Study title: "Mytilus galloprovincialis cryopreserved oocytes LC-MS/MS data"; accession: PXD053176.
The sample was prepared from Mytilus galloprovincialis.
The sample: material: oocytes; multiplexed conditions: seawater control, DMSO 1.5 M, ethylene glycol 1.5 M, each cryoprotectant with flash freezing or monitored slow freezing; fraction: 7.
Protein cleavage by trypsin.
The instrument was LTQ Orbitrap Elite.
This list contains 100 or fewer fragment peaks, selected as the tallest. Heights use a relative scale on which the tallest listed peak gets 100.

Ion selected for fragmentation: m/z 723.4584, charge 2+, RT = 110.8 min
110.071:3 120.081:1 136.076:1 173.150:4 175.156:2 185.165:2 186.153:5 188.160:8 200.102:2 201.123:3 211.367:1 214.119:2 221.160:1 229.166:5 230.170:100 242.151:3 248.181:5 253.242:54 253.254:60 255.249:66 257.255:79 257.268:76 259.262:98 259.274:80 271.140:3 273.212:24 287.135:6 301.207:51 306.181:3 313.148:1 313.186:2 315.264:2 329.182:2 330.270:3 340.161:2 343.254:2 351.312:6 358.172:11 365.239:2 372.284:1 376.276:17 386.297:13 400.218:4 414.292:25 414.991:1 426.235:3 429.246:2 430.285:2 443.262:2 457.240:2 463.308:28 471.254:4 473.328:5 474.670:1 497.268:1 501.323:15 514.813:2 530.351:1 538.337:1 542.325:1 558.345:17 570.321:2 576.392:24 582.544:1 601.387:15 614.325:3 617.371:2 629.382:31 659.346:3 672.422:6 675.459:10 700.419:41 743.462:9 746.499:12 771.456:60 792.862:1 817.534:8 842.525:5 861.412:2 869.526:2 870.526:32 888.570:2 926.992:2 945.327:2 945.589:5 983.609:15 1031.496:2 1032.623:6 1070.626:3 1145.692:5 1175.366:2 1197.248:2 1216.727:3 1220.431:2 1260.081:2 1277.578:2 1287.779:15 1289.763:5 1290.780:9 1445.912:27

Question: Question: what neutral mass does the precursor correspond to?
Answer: 1444.902 Da, found by subtracting 1.00728 from the m/z and multiplying the difference by 2.

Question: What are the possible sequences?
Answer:
1) (tmt)-ALSGAAAVISK(tmt), 99%

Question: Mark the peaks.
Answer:
200.10  internal-GAA
214.12  internal-AAA
230.17  whole tag
242.15  internal-AAV
271.14  internal-GAAA
273.21  a1
287.14  internal-SGAA
301.21  b1
313.19  internal-AAAV
329.18  internal-LSGA
365.24  y5-NH3++
376.28  y1
386.30  a2
414.29  b2
463.31  y2
473.33  a3
501.32  b3
530.35  a4
558.35  b4
576.39  y3
601.39  a5
629.38  b5
672.42  a6
675.46  y4
700.42  b6
743.46  a7
746.50  y5
771.46  b7
817.53  y6
842.53  a8
870.53  b8
888.57  y7
945.59  y8
983.61  b9
1032.62  y9
1445.91  precursor

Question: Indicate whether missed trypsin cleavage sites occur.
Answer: It has none.

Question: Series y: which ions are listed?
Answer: y1, y2, y3, y4, y5, y6, y7, y8 and y9.

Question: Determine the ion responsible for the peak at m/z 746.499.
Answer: You are looking at y5 at m/z 746.499, which corresponds to the last 5 residues (AVISK), charge 1+.